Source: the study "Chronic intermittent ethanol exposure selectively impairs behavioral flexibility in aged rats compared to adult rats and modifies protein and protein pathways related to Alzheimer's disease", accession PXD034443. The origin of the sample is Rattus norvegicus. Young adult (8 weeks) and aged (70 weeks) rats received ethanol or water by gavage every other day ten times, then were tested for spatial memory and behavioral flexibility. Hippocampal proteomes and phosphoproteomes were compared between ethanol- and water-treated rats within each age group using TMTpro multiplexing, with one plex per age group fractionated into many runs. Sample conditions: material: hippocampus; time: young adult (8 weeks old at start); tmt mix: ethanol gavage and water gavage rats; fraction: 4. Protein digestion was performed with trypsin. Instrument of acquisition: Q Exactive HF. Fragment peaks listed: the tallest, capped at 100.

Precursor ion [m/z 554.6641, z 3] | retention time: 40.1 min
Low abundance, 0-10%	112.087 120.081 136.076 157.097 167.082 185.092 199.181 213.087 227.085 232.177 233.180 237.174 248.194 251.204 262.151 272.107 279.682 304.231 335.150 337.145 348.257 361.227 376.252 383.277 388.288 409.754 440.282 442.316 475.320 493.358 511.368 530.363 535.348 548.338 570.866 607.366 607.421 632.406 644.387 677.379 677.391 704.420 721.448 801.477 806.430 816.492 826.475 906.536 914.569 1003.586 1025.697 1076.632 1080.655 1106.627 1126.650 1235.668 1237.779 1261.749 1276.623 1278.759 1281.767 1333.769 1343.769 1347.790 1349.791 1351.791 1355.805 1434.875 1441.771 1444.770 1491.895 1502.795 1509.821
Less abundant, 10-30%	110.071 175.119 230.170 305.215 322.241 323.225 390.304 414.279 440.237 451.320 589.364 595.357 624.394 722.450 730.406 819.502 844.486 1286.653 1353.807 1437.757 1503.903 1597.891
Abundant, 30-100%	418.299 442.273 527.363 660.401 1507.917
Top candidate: [+304.2071]-AVGGAPSPPPPVRR (confidence 90%)
Chemical formula: C68[13C]7H125N21[15N]2O19
Theoretical neutral mass: 1660.9698 Da
Precursor mass error: +0.4 ppm
Explained intensity: 17%
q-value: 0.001
Source protein: TBC1 domain family, member 10b (Predicted) (Tbc1d10b, A6I9M3)
Taxon: Rattus norvegicus
Precursor neutral mass: 1660.970 Da
Order taken from the database: P6-S7, P10-R13
Ion assignments:
immonium R-NH3	112.087
y1	175.119
whole tag	305.215
a1	348.257
y6²⁺	361.227
b1	376.252
y7²⁺	409.754
b2	475.320
b4	589.364
y5-NH3	607.366
y5	624.394
a5	632.406
b5	660.401
y6-NH3	704.420
y6	721.448
y7-NH3	801.477
a7	816.492
b7-H2O	826.475
b7	844.486